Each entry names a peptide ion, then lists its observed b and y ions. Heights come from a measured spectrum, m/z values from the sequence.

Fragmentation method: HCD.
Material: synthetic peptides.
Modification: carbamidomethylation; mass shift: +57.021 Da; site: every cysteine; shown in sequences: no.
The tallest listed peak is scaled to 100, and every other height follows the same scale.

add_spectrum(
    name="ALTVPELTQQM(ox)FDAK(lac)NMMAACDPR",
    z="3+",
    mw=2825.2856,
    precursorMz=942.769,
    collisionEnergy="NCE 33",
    x=[175.1190, 185.1284, 272.1717, 286.1761, 385.2445],
    y=[13, 17, 100, 18, 2],
    assignment=["y1", "b2", "y2", "b3", "b4"]
)

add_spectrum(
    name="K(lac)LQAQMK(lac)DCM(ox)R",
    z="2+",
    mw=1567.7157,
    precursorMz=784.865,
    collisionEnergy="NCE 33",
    x=[175.1190, 314.2074, 322.1544, 442.2660, 513.3031, 641.3617, 772.4022],
    y=[36, 97, 10, 100, 23, 6, 4],
    assignment=["y1", "b2", "y2", "b3", "b4", "b5", "b6"]
)

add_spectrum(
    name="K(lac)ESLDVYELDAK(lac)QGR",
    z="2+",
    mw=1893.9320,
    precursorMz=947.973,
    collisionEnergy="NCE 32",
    x=[175.1190, 232.1404, 330.1660, 360.1990, 417.1980, 430.2352, 530.2820, 560.3151, 631.3522, 645.3090, 668.3193, 683.3359, 744.3774, 746.3792, 768.3774, 783.3939, 832.4067, 859.4632, 907.4407, 988.5058, 1036.4833, 1149.5674, 1151.5691, 1250.6376, 1264.5944, 1365.6644, 1478.7485, 1565.7805],
    y=[33, 14, 74, 10, 66, 1, 5, 20, 43, 15, 8, 2, 10, 39, 10, 4, 2, 33, 6, 50, 1, 4, 100, 32, 3, 48, 8, 24],
    assignment=["y1", "y2", "b2", "y3", "b3", "y7++", "b4", "y4", "y5", "b5", "b11++", "y11++", "b6", "y6", "b12++", "y13++", "b13++", "y7", "b7", "y8", "b8", "b9", "y9", "y10", "b10", "y11", "y12", "y13"]
)

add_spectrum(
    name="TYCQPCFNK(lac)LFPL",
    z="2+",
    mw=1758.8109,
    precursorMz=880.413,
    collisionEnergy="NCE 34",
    x=[229.1547, 265.1183, 376.2231, 748.3572, 1071.4022],
    y=[100, 4, 8, 1, 1],
    assignment=["y2", "b2", "y3", "y11++", "b8"]
)

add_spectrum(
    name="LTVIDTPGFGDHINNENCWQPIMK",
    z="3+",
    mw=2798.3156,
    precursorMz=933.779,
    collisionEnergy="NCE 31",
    x=[147.1128, 215.1390, 278.1533, 314.2074, 391.2374, 427.2915, 488.2901, 542.3184, 616.3487, 627.3117, 643.3661, 802.4280, 842.3901, 919.4394, 928.4144, 944.5088, 962.4587, 1001.9485, 1030.4592, 1076.5016, 1078.9857, 1092.4944, 1129.5095, 1187.0229, 1205.5442, 1243.5651, 1253.6161, 1293.0992, 1319.5872, 1343.6230, 1433.6300, 1546.7141, 1683.7729, 1798.7999, 1855.8214],
    y=[19, 41, 28, 27, 6, 6, 100, 7, 10, 9, 3, 9, 3, 5, 6, 1, 1, 1, 4, 9, 64, 1, 16, 20, 1, 16, 2, 6, 5, 2, 12, 2, 6, 1, 2],
    assignment=["y1", "b2", "y2", "b3", "y3", "b4", "y4", "b5", "y5", "b12++", "b6", "y6", "y13++", "b17++", "y15++", "b9", "y7", "y16++", "y17++", "y8", "y18++", "b19++", "y19++", "y20++", "y9", "y21++", "b12", "y22++", "y10", "y23++", "y11", "y12", "y13", "y14", "y15"]
)

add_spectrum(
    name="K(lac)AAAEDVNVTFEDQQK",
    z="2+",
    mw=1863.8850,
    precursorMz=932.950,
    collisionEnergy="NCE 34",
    x=[147.1128, 272.1605, 275.1714, 343.1976, 403.2299, 414.2347, 518.2569, 543.2773, 647.2995, 658.3043, 794.3679, 871.4156, 895.4156, 970.4840, 994.4840, 1108.5270, 1207.5953, 1322.6223, 1451.6649, 1522.7020, 1593.7391, 1664.7762],
    y=[7, 48, 6, 100, 10, 13, 27, 8, 25, 15, 29, 5, 56, 6, 18, 37, 16, 22, 18, 18, 21, 4],
    assignment=["y1", "b2", "y2", "b3", "y3", "b4", "y4", "b5", "y5", "b6", "y6", "b8", "y7", "b9", "y8", "y9", "y10", "y11", "y12", "y13", "y14", "y15"]
)

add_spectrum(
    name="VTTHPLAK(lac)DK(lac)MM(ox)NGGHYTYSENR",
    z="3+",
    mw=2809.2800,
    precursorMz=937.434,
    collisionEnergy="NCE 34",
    x=[175.1190, 201.1234, 289.1619, 418.2045, 439.2299, 505.2365, 535.2385, 536.2827, 592.2599, 618.3351, 649.3668, 668.2998, 720.4039, 769.3475, 932.4108, 1035.5469, 1045.9490, 1069.4697, 1081.4675, 1126.4912, 1183.5127, 1186.5359, 1235.6631, 1297.5557, 1366.7035, 1444.5909, 1575.6315],
    y=[30, 6, 45, 11, 44, 36, 15, 7, 5, 6, 9, 41, 15, 75, 100, 20, 4, 22, 7, 22, 36, 23, 12, 35, 6, 7, 4],
    assignment=["y1", "b2", "y2", "y3", "b4", "y4", "y8++", "b5", "y10++", "b10++", "b6", "y5", "b7", "y6", "y7", "b9", "y16++", "y8", "y17++", "y9", "y10", "y19++", "b10", "y11", "b11", "y12", "y13"]
)

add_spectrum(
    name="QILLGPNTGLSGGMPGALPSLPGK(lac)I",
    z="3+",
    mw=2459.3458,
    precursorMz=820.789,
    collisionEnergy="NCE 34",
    x=[132.1019, 242.1499, 332.2180, 355.2340, 389.2395, 468.3181, 486.2922, 525.3395, 599.3763, 736.4352, 783.4611, 837.4828, 894.5043, 896.5452, 1007.5884, 1121.6565, 1208.6633, 1339.7039],
    y=[3, 13, 20, 12, 6, 5, 100, 4, 6, 3, 20, 2, 10, 3, 5, 12, 14, 10],
    assignment=["y1", "b2", "y2", "b3", "y3", "b4", "y4", "b5", "y5", "b7", "y7", "b8", "b9", "y8", "b10", "y11", "b13", "b14"]
)

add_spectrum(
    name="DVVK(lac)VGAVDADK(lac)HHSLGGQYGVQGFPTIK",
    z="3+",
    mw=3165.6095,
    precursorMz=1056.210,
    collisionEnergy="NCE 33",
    x=[147.1128, 215.1026, 260.1969, 314.1711, 361.2445, 458.2973, 514.2871, 605.3657, 613.3555, 662.3872, 670.3770, 741.4141, 790.4457, 844.9414, 889.5142, 908.4654, 913.4708, 946.5356, 1013.5289, 1071.0424, 1106.5609, 1109.5990, 1139.5586, 1164.0743, 1189.0928, 1213.6086, 1237.6576, 1249.1272, 1277.6378, 1294.6790, 1327.1721, 1351.7004, 1427.2301, 1464.7845, 1476.7643, 1551.8165, 1688.8755, 1825.9344],
    y=[6, 68, 11, 35, 4, 100, 70, 12, 10, 26, 4, 7, 16, 6, 4, 1, 8, 16, 21, 4, 19, 13, 8, 22, 4, 17, 3, 11, 92, 8, 48, 23, 15, 11, 4, 24, 19, 5],
    assignment=["y1", "b2", "y2", "b3", "y3", "y4", "b4", "y5", "b5", "y6", "b6", "b7", "y7", "y16++", "y8", "b16++", "y17++", "y9", "y18++", "y19++", "y20++", "y10", "b21++", "y21++", "b22++", "y22++", "y11", "y23++", "y24++", "y12", "y25++", "y13", "y26++", "y14", "y27++", "y15", "y16", "y17"]
)

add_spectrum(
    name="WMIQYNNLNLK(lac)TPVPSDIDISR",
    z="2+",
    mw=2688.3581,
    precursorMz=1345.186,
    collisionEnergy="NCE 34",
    x=[175.1190, 262.1510, 318.1271, 375.2350, 431.2112, 490.2620, 559.2697, 603.3461, 722.3331, 902.4578, 1098.5790, 1199.6266, 1399.7427, 1512.8268, 1626.8698],
    y=[31, 8, 36, 47, 12, 15, 7, 40, 6, 100, 95, 54, 33, 11, 18],
    assignment=["y1", "y2", "b2", "y3", "b3", "y4", "b4", "y5", "b5", "y8", "y10", "y11", "y12", "y13", "y14"]
)

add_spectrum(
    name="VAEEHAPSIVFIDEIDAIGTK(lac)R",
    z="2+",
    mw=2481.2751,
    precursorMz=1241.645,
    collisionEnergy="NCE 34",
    x=[171.1128, 175.1190, 300.1554, 375.2350, 429.1980, 476.2827, 533.3042, 566.2569, 637.2940, 646.3882, 717.4254, 821.3788, 832.4523, 934.4629, 945.5364, 1033.5312, 1074.5790, 1180.5997, 1189.6060, 1302.6899, 1449.7584, 1537.7533, 1548.8268, 1661.9109, 1748.9429, 1845.9956, 1917.0327],
    y=[11, 18, 8, 5, 7, 3, 14, 69, 100, 7, 83, 6, 6, 6, 10, 5, 37, 3, 20, 14, 28, 3, 22, 6, 9, 86, 18],
    assignment=["b2", "y1", "b3", "y2", "b4", "y3", "y4", "b5", "b6", "y5", "y6", "b8", "y7", "b9", "y8", "b10", "y9", "b11", "y10", "y11", "y12", "b14", "y13", "y14", "y15", "y16", "y17"]
)

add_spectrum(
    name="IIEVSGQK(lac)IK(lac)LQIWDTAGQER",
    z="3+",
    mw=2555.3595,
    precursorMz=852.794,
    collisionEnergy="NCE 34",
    x=[175.1190, 227.1754, 304.1616, 356.2180, 560.2787, 661.3264, 776.3533, 962.4326, 1034.5698, 1075.5167],
    y=[99, 36, 19, 18, 27, 21, 19, 64, 100, 45],
    assignment=["y1", "b2", "y2", "b3", "y5", "y6", "y7", "y8", "b17++", "y9"]
)